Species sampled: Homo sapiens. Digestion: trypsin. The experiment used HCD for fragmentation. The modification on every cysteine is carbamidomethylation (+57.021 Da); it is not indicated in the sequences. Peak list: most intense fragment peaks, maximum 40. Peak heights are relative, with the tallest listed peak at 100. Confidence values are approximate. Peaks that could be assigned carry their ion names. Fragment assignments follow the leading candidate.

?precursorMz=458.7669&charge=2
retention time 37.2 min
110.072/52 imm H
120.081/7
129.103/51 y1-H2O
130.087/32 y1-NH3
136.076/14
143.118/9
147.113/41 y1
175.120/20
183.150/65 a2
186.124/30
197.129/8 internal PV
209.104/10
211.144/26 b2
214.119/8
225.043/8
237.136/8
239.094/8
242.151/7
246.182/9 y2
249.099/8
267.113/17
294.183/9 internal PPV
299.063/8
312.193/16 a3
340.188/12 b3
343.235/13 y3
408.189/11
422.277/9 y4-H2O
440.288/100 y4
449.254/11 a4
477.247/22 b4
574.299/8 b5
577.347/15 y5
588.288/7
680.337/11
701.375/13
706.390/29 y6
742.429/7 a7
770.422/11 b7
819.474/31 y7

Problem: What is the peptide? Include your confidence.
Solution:
1) PLEHPPVK, probability 0.99

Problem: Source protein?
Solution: tRNA-splicing endonuclease subunit Sen2 (TSEN2, Q8NCE0), residues 135 to 142.

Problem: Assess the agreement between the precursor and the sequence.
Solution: theoretical_mz=458.7662; error=+1.6 ppm.